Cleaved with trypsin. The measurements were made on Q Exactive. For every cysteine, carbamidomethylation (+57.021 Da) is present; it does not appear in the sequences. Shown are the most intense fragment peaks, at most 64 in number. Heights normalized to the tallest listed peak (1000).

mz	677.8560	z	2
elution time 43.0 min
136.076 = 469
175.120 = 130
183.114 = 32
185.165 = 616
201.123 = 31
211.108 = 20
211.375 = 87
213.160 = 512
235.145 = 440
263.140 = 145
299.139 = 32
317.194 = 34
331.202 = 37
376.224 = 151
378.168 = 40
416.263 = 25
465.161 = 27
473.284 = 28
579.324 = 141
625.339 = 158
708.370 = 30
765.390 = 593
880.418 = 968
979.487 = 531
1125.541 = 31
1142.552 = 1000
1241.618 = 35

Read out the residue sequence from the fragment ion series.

The precursor sits at m/z 677.8560 with charge 2+, so the neutral mass is 1353.697 Da.

y-ion ladder, read starting at the C-terminus, from H2O plus a proton (19.018):
y1 175.120: +156.102 = R
y3 317.194: +142.074 = a gap consistent with A + A
y4 416.263: +99.069 = V
y5 579.324: +163.061 = Y
y6 708.370: +129.046 = E
y7 765.390: +57.020 = G
y8 880.418: +115.028 = a gap consistent with D
y9 979.487: +99.069 = V
y10 1142.552: +163.065 = Y
y11 1241.618: +99.066 = V
From the final y ion to the whole peptide (MH+): 113.09 = L/I

Take a proton (1.007) as the start and read the b series from the N-terminus:
b2 213.160: +212.153 = a gap that may be L/I + V (this step gives no order)
b3 376.224: +163.064 = Y

Reading, N- to C-terminus: LVYV(115.028 Da)GEYV(142.074 Da)R (unresolved stretches are given as masses). Leu and Ile weigh the same, so both are written L.

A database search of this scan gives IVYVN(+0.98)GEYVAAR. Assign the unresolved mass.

Gap 115.028 -> N(+0.98) (115.027)
Gap 142.074 -> AA (142.074)
Total: 1353.693 Da calculated, 1353.697 Da from the precursor.

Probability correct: 99%
Fragment assignments:
ion	m/z
immonium Y	136.08
y1	175.12
a2	185.17
b2	213.16
internal VY-CO	235.15
internal VY	263.14
y3	317.19
b3	376.22
internal YVN(+0.98)	378.17
y4	416.26
internal N(+0.98)GEY	465.16
y5	579.32
y6	708.37
y7	765.39
y8	880.42
y9	979.49
y10	1142.55
y11	1241.62